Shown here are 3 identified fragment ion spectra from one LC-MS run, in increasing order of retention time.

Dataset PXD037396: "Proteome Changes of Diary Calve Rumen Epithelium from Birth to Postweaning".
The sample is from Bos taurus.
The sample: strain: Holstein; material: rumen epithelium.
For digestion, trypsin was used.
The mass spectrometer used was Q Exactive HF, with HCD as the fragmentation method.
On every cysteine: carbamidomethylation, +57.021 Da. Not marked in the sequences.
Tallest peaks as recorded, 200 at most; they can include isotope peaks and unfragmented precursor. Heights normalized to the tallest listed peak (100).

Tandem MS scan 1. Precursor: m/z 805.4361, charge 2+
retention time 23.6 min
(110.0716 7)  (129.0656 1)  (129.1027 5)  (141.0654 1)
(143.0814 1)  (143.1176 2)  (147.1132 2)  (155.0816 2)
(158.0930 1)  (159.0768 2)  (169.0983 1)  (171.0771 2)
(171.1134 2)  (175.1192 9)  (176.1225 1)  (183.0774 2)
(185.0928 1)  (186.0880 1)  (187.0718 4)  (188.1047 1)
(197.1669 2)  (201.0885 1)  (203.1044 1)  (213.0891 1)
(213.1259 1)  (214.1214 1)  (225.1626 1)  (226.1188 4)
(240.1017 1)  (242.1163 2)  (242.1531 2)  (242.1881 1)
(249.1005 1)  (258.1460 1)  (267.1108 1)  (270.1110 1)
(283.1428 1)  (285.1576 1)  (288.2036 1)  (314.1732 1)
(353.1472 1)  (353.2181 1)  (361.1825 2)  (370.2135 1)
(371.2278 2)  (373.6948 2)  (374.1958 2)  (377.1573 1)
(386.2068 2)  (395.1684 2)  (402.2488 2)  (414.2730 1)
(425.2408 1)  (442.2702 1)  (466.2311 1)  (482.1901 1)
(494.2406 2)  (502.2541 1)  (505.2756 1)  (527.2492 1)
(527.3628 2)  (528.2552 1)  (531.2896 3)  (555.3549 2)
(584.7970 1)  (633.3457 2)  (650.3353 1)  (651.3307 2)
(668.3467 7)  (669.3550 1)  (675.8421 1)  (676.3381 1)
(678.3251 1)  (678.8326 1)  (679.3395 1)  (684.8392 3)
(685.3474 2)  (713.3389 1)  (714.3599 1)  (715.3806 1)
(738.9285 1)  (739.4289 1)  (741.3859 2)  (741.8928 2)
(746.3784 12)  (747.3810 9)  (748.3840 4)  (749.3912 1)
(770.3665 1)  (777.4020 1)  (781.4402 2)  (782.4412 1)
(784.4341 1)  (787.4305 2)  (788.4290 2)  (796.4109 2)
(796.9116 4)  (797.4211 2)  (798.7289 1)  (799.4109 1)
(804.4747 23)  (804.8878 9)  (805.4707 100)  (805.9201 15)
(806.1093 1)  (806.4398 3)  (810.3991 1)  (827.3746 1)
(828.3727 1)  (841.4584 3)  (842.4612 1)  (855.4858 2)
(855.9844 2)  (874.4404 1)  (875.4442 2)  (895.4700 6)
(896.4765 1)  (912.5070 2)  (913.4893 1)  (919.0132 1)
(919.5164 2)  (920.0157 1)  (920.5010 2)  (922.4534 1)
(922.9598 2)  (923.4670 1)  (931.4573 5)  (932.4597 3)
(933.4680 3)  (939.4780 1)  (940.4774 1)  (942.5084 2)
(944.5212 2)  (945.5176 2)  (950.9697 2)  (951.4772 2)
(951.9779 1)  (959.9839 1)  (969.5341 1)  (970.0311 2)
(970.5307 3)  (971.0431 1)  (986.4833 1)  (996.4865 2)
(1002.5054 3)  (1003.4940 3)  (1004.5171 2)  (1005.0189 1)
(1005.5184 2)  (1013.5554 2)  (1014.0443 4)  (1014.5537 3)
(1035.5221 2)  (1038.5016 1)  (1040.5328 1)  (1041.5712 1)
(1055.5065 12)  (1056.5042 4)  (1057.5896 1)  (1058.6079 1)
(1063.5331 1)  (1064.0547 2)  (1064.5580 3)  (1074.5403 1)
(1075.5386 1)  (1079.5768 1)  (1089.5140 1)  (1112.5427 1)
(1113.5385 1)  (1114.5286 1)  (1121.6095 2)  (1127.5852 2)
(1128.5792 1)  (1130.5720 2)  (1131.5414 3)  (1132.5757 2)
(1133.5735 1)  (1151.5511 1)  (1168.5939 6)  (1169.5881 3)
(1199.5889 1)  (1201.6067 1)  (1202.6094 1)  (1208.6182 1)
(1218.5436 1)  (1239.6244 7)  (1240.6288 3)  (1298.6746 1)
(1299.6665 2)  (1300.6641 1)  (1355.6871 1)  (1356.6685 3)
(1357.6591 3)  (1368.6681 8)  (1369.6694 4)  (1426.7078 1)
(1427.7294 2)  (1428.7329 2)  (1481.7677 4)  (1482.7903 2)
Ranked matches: {"KLEALCNIHENIR": "90%"}
PTMs: only the fixed ones
Calculated monoisotopic mass: 1608.8406 Da
Intensity explained: 24%
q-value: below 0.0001
Taxon: Bos taurus
Neutral mass: 1608.858 Da
Residues whose order the peaks leave open: none
Peak labels: 110.0716 (imm H), 158.0930 (y1-NH3), 175.1192 (y1), 176.1225 (y1 13C), 225.1626 (b2-NH3), 242.1881 (b2), 288.2036 (y2), 314.1732 (internal-LEA), 353.2181 (b3-H2O), 371.2278 (b3), 402.2488 (y3), 414.2730 (a4), 425.2408 (b4-NH3), 442.2702 (b4), 494.2406 (internal-NIHE), 528.2552 (y8²⁺), 531.2896 (y4), 555.3549 (b5), 584.7970 (y9²⁺), 650.3353 (y5-H2O), 651.3307 (y5-NH3), 668.3467 (y5), 669.3550 (y5 13C), 675.8421 (y11-H2O²⁺), 676.3381 (y11-NH3²⁺), 684.8392 (y11²⁺), 715.3806 (b6), 741.3859 (y12²⁺), 741.8928 (y12²⁺ 13C), 781.4402 (y6), 782.4412 (y6 13C), 796.4109 (parent-H2O²⁺), 796.9116 (parent-NH3²⁺), 895.4700 (y7), 896.4765 (y7 13C), 942.5084 (b8), 1055.5065 (y8), 1056.5042 (y8 13C), 1079.5768 (b9), 1151.5511 (y9-NH3), 1168.5939 (y9), 1169.5881 (y9 13C), 1208.6182 (b10), 1239.6244 (y10), 1240.6288 (y10 13C), 1368.6681 (y11), 1369.6694 (y11 13C), 1481.7677 (y12)

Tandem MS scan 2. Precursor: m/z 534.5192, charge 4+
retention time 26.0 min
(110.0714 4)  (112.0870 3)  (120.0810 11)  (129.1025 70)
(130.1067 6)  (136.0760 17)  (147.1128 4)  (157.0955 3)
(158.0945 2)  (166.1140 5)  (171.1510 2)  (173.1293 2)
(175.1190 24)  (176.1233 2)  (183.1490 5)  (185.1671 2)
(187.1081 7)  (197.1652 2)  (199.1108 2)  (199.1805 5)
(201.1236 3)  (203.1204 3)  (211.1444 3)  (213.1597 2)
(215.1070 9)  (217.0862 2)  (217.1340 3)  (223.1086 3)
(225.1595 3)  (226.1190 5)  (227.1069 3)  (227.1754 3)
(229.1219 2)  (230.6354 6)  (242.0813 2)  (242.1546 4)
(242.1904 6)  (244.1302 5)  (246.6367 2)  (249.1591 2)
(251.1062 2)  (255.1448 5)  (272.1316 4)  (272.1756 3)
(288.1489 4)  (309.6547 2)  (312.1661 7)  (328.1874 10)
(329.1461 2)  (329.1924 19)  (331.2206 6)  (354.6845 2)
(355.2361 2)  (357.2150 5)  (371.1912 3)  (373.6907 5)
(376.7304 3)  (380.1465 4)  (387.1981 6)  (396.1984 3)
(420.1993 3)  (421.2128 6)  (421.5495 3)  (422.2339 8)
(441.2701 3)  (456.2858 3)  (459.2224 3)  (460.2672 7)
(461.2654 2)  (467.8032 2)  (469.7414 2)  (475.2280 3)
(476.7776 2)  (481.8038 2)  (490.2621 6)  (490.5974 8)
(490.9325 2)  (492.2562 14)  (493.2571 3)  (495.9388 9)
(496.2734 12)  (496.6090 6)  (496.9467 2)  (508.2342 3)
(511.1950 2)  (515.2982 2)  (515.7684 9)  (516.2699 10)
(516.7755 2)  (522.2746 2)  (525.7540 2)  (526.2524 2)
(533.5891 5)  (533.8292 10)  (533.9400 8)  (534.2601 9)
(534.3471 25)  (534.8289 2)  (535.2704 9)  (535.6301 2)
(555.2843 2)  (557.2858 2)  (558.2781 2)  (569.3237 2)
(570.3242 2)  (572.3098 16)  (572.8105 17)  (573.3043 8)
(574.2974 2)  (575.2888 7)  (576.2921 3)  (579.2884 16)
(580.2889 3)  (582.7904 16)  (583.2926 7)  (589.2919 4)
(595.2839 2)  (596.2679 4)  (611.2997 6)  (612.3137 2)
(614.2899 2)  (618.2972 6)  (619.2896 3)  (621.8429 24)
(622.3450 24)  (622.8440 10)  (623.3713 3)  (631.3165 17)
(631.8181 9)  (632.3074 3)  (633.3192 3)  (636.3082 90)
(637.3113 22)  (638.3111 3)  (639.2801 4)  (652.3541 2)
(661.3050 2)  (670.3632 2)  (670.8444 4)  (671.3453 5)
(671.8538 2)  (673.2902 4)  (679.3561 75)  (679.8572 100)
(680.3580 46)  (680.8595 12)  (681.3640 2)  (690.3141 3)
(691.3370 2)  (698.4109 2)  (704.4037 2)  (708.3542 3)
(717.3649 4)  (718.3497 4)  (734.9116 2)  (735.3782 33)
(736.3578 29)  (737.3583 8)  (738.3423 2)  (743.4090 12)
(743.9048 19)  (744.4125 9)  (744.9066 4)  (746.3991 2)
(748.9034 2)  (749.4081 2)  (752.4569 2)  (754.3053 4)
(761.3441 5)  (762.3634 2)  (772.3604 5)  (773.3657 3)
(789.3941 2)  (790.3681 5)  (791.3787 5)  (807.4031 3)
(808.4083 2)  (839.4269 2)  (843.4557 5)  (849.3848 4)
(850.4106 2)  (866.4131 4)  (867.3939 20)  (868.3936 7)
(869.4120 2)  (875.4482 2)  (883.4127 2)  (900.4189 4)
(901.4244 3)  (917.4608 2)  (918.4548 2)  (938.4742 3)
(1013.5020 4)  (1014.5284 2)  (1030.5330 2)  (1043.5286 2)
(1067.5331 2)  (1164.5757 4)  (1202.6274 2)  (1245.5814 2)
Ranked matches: {"QEAPTSFLPPEASQHKPDR": "90%"}
PTMs: none
Calculated monoisotopic mass: 2134.0443 Da
Intensity explained: 10%
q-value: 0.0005
Taxon: Bos taurus
Neutral mass: 2134.048 Da
Residues whose order the peaks leave open: Q1-A3, P4-F7, P10-E11, A12-Q14, P17-D18
Peak labels: 110.0714 (imm H), 112.0870 (imm R-NH3), 120.0810 (imm F), 158.0945 (y1-NH3), 175.1190 (y1), 176.1233 (y1 13C), 272.1316 (y2-H2O), 329.1461 (b3), 387.1981 (y3), 421.2128 (y11³⁺), 421.5495 (y11³⁺ 13C), 469.7414 (y8²⁺), 515.2982 (y4), 525.7540 (y9-NH3²⁺), 526.2524 (y9-NH3²⁺ 13C), 582.7904 (y10²⁺), 583.2926 (y10²⁺ 13C), 596.2679 (b6-H2O), 631.3165 (y11²⁺), 631.8181 (y11²⁺ 13C), 652.3541 (y5), 761.3441 (b7), 850.4106 (y7-NH3), 866.4131 (b16-NH3²⁺), 938.4742 (y8), 1164.5757 (y10)
Apparently also in the isolation window: IDKTDYMVGSYGPR (3+), giving 329.1924 (y3), 357.2150 (b3), 492.2562 (y4), 579.2884 (y5), 636.3082 (y6), 735.3782 (y7), 867.3939 (b7)

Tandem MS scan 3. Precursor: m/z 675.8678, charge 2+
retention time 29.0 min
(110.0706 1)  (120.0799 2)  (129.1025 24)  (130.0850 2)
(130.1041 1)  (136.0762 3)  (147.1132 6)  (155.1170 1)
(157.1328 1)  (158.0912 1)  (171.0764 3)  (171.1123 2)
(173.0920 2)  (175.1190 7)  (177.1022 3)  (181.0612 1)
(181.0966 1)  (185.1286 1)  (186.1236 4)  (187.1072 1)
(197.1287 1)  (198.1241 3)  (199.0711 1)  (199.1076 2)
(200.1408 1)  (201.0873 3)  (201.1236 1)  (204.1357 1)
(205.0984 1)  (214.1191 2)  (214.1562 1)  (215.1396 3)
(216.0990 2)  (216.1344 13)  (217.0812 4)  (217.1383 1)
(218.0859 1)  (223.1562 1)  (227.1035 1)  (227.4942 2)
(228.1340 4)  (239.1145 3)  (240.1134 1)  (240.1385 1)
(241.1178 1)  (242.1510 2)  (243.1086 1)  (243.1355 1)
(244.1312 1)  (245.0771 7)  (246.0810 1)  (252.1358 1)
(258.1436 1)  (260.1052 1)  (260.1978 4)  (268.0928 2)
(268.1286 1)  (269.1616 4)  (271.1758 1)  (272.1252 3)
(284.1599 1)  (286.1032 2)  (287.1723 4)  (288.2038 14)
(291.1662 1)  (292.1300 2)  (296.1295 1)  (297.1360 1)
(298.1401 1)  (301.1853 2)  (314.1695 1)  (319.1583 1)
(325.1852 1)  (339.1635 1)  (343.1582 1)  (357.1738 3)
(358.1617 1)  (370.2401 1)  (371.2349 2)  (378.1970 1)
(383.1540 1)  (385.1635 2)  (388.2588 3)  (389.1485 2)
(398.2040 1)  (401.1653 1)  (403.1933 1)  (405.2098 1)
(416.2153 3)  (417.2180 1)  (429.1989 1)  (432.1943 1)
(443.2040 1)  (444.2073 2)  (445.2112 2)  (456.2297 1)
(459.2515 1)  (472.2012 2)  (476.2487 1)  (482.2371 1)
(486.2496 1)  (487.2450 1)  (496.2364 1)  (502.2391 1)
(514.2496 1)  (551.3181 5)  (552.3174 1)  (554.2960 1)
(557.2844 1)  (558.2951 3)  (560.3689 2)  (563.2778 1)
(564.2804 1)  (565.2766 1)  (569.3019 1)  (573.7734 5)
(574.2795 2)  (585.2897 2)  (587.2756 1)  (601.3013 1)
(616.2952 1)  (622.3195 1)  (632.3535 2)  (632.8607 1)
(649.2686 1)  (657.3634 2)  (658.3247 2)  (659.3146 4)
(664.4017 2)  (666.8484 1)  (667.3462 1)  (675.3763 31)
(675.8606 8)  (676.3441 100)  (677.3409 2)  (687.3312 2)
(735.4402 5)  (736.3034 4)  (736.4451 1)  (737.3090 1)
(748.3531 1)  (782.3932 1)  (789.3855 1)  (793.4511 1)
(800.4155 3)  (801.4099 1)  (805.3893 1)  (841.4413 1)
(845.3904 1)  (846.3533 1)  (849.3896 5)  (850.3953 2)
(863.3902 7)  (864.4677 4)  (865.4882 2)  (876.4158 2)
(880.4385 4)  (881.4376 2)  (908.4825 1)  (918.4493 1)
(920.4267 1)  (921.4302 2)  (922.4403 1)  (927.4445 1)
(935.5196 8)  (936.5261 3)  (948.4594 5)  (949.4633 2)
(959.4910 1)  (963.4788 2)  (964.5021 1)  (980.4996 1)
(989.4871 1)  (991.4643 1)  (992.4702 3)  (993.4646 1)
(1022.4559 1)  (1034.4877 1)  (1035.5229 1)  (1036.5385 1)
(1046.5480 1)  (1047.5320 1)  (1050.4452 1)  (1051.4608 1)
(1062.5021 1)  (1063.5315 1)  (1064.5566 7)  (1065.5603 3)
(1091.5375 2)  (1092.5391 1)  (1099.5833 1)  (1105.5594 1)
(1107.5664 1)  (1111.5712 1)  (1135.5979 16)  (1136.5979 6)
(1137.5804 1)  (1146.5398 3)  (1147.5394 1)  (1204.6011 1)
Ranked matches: {"SKAEAEALYQIK": "99%"}
PTMs: none
Calculated monoisotopic mass: 1349.7191 Da
Intensity explained: 29%
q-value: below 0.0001
Taxon: Bos taurus
Neutral mass: 1349.721 Da
Residues whose order the peaks leave open: none
Peak labels: 129.1025 (y1-H2O), 130.0850 (y1-NH3), 130.1041 (y1-H2O 13C), 136.0762 (imm Y), 147.1132 (y1), 198.1241 (b2-H2O), 199.1076 (b2-NH3), 216.1344 (b2), 217.1383 (b2 13C), 260.1978 (y2), 269.1616 (b3-H2O), 272.1252 (internal-AEA), 287.1723 (b3), 314.1695 (internal-EAL), 371.2349 (y3-NH3), 388.2588 (y3), 398.2040 (b4-H2O), 401.1653 (internal-AEAE), 416.2153 (b4), 417.2180 (b4 13C), 459.2515 (y8-H2O²⁺), 476.2487 (internal-ALYQ), 482.2371 (b9²⁺), 487.2450 (b5), 551.3181 (y4), 552.3174 (y4 13C), 616.2952 (b6), 632.3535 (y11²⁺), 632.8607 (y11²⁺ 13C), 664.4017 (y5), 687.3312 (b7), 735.4402 (y6), 736.4451 (y6 13C), 800.4155 (b8), 935.5196 (y8), 936.5261 (y8 13C), 963.4788 (b9), 1046.5480 (y9-H2O), 1047.5320 (y9-NH3), 1064.5566 (y9), 1065.5603 (y9 13C), 1091.5375 (b10), 1092.5391 (b10 13C), 1135.5979 (y10), 1136.5979 (y10 13C)
Apparently also in the isolation window: DELADEIANSSGK (2+), giving 204.1357 (y2), 245.0771 (b2), 291.1662 (y3), 358.1617 (b3), 378.1970 (y4), 429.1989 (b4), 563.2778 (y6), 920.4267 (y9), 991.4643 (y10)